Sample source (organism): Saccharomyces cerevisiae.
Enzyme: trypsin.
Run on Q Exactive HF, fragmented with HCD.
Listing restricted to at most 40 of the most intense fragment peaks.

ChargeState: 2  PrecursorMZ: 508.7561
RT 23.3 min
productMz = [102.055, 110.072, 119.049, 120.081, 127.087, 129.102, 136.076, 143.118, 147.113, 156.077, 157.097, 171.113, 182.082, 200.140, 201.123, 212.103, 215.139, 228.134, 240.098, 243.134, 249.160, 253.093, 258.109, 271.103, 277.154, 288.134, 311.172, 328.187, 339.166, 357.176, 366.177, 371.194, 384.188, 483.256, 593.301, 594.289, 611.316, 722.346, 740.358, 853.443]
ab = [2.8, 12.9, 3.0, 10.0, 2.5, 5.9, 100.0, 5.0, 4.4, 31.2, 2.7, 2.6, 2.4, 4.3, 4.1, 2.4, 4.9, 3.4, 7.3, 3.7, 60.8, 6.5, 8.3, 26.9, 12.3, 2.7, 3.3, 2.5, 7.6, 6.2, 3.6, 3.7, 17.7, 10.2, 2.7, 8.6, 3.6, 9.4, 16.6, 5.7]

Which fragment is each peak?
156.077 y1 +H; 271.103 y2 +D; 384.188 y3 +L; 483.256 y4 +V; 611.316 y5 +Q; 740.358 y6 +E; 853.443 y7 +L; 277.154 b2 +YL; 253.093 y2-H2O; 366.177 y3-H2O; 593.301 y5-H2O; 594.289 y5-NH3; 722.346 y6-H2O; 249.160 a2; 200.140 internal-QV-CO; 215.139 internal-LE-CO; 228.134 internal-QV; 240.098 internal-EQ-H2O; 243.134 internal-LE; 258.109 internal-EQ; 328.187 internal-VLD; 339.166 internal-EQV-H2O; 357.176 internal-EQV; 371.194 internal-LEQ; 102.055 immonium E; 110.072 immonium H; 136.076 immonium Y

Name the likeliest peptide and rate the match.
YLEQVLDH
Confidence: 0.99

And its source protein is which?
Large ribosomal subunit protein uL22A (RPL17A, P05740), residues 47 to 54.

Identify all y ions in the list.
y1, y2, y3, y4, y5, y6 and y7.